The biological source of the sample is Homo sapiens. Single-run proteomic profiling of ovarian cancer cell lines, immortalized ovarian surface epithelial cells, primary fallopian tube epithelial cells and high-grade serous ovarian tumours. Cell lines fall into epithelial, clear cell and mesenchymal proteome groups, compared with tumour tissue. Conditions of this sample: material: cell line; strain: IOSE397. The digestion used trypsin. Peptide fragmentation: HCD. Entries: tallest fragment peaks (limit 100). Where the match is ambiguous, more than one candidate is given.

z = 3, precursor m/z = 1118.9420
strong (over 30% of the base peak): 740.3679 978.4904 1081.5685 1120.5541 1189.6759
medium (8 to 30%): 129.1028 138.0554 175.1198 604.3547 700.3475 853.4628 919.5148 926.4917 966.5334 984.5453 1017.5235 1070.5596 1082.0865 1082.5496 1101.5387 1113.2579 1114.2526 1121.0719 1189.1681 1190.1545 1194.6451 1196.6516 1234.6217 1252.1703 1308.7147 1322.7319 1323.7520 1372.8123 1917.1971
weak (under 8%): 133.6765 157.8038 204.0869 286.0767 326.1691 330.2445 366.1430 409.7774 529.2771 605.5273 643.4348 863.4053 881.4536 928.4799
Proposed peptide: IRYESLTDPSKLDSGKELKIDIIPNPQER, highly likely
Molecular formula: C147H244N40O49
Calculated monoisotopic mass: 3353.7831 Da
Mass error: +6.3 ppm
Explained intensity: 35%
Bonds covered: 9 of 28
Identified fragments: 175.1198 y1 | 529.2771 y4 | 740.3679 y6 | 853.4628 y7 | 966.5334 y8 | 978.4904 b8 | 1081.5685 y9 | 1113.2579 p-17(3+) | 1189.1681 y21(2+) | 1194.6451 y10 | 1322.7319 y11